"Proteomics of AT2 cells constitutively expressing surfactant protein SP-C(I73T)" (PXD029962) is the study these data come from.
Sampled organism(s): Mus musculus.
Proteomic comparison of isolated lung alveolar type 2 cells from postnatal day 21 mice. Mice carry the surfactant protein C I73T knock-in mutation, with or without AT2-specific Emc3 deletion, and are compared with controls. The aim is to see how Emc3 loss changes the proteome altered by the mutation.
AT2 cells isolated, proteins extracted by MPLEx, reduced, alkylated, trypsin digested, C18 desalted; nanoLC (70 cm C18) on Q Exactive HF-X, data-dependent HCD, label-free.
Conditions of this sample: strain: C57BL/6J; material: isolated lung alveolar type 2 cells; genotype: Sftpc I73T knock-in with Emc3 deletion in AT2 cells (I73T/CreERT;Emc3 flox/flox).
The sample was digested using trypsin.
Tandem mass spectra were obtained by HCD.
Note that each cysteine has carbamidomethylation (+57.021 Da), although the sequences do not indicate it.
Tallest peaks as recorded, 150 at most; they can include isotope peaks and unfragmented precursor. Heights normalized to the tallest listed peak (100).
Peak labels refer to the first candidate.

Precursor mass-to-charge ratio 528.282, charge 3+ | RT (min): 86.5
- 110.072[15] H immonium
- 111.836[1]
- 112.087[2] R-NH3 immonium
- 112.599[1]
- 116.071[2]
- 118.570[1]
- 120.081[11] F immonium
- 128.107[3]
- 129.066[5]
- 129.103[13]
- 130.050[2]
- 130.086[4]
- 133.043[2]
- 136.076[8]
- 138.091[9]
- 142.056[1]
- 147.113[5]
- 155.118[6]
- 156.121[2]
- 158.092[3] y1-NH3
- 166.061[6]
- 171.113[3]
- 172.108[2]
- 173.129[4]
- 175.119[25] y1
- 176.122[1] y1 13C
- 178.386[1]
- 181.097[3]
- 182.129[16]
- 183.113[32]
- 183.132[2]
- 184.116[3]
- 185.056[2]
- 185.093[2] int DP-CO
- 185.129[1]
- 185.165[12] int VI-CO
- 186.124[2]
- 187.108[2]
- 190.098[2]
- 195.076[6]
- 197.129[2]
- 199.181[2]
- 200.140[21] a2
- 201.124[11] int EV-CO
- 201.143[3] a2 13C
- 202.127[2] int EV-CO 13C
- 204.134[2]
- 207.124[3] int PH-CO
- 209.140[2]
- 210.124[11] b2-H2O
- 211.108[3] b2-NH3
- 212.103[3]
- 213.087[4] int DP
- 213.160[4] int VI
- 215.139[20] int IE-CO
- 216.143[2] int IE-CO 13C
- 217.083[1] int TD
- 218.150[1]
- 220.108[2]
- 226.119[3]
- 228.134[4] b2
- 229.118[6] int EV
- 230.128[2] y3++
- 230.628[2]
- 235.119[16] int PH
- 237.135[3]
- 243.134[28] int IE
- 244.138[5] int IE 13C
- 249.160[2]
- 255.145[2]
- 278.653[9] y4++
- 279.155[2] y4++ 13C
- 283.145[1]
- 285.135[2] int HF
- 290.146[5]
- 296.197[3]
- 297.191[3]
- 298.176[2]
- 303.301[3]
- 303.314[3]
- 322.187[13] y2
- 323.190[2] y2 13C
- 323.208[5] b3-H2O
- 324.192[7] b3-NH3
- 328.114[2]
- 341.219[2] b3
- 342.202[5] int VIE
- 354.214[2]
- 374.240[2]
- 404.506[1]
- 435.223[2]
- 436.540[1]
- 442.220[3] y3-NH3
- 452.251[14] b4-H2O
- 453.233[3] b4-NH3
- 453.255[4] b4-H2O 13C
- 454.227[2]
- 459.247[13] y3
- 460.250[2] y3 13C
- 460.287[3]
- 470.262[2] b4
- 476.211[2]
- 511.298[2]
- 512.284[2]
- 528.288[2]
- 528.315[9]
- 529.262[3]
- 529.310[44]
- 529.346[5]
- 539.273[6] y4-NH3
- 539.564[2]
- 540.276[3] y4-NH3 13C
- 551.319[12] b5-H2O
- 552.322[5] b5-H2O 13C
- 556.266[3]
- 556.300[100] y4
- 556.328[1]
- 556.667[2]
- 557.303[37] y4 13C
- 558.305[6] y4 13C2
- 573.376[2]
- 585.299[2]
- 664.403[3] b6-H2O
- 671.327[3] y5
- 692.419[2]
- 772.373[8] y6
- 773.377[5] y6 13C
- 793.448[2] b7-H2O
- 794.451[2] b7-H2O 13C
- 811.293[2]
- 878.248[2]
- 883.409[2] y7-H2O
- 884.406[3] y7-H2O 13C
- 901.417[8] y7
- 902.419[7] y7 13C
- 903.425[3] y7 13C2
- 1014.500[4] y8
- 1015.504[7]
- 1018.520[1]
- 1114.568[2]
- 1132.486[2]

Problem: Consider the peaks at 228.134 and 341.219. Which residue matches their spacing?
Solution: Gap: 113.085 | Match: leucine or isoleucine (L/I) | Residue mass: 113.084

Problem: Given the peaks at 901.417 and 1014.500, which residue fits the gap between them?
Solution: Here the gap is 113.083, a match for leucine or isoleucine (L/I) with its residue mass of 113.084.

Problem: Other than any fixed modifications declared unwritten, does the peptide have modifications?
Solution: No, there is none to report.

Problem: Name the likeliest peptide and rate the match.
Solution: QVIEVLETDPHFR
How sure: 0.99
Runners-up: -